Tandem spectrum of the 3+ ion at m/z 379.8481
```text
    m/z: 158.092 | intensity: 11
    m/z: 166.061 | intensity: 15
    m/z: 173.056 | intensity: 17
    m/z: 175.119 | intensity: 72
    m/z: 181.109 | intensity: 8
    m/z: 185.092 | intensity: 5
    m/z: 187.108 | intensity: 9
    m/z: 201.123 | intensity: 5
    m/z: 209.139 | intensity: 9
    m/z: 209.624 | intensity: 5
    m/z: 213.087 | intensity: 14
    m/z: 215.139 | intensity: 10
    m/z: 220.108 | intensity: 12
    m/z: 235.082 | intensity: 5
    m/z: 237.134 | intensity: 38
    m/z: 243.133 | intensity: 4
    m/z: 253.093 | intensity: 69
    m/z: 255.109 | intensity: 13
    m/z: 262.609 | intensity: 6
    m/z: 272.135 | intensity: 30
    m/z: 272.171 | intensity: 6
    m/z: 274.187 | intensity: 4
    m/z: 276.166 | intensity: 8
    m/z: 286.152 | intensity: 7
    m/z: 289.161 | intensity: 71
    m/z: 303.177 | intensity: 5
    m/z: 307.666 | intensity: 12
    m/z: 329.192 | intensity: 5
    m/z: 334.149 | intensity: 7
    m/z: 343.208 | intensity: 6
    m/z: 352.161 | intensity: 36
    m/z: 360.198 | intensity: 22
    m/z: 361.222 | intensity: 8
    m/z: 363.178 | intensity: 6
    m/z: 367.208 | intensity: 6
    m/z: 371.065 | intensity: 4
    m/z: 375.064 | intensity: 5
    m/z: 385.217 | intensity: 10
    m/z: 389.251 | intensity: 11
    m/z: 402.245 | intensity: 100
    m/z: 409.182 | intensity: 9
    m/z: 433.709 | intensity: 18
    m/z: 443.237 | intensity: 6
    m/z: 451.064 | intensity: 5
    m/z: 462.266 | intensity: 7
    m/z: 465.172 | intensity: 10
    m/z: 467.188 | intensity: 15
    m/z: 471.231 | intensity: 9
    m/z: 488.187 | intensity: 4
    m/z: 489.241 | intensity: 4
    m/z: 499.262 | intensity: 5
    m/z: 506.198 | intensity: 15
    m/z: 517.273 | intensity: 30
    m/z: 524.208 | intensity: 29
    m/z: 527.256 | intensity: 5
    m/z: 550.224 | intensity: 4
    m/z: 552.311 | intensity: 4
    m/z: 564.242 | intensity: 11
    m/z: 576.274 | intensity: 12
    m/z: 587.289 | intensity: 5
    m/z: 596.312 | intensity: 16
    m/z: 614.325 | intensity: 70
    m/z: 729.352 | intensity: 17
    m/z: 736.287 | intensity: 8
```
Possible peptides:
1. GDVHDPDLNR: very strong, 99%
Mods: none
Chemical formula: C46H72N16O18
Theoretical neutral mass: 1136.5210 Da
Mass error: +1.2 ppm
Explained intensity: 73%
Bonds covered: 8 of 9
Organism: Ruegeria pomeroyi
Precursor neutral mass: 1136.522 Da
Order taken from the database: G1-D2
Ions assigned: 402.245 = y3, 175.119 = y1, 289.161 = y2, 614.325 = y5, 253.093 = int(HD), 237.134 = int(VH), 352.161 = int(DVH), 272.135 = y2-NH3, 517.273 = y4, 524.208 = b5, 433.709 = y7++, 729.352 = y6, 173.056 = b2, 596.312 = y5-H2O, 506.198 = b5-H2O, 467.188 = int(DVHD), 213.087 = int(DP), 307.666 = y5++, 158.092 = y1-NH3, 465.172 = int(HDPD), 385.217 = y3-NH3, 409.182 = b4, 209.139 = int(VH-CO), 736.287 = b7, 262.609 = b5++, 185.092 = int(DP-CO), 499.262 = y4-H2O

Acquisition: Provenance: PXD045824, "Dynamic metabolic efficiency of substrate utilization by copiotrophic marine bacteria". The study covers Alteromonas macleodii and Ruegeria pomeroyi DSS-3. The sample was digested using trypsin. For these measurements the instrument was Orbitrap Fusion.